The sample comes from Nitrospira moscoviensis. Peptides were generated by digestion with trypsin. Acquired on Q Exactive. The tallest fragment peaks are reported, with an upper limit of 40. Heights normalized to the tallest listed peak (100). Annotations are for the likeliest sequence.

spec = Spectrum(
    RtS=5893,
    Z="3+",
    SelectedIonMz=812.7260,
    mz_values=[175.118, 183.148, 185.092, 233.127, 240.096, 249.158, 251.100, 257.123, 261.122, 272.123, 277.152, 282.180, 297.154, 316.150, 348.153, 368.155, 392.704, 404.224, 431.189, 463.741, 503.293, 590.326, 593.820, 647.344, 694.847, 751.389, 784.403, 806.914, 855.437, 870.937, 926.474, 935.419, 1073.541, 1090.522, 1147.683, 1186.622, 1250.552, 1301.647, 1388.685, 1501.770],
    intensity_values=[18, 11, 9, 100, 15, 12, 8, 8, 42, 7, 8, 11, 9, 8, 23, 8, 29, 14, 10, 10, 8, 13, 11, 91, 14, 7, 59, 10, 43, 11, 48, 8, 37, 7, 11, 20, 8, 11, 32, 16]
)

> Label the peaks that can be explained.
175.118 (y1) | 404.224 (y4) | 503.293 (y5) | 590.326 (y6) | 647.344 (y7) | 784.403 (y8) | 392.704 (y8^2) | 855.437 (y9) | 926.474 (y10) | 463.741 (y10^2) | 1073.541 (y11) | 1186.622 (y12) | 593.820 (y12^2) | 1301.647 (y13) | 1388.685 (y14) | 694.847 (y14^2) | 1501.770 (y15) | 751.389 (y15^2) | 261.122 (b2) | 348.153 (b3) | 1250.552 (b11) | 870.937 (y17-17^2) | 431.189 (b4-18) | 233.127 (a2) | 251.100 (internal YS) | 257.123 (internal QQ) | 316.150 (internal LSD)

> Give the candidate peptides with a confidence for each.
  PYSTTEQQLSDLFAAHGSVASAR (0.99)

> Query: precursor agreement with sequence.
The calculated m/z comes out at 812.7312, for an error of -6.4 ppm.

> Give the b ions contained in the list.
b2, b3 and b11.

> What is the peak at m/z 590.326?
What appears at m/z 590.326 is y6, namely the last 6 residues (SVASAR), charge 1+.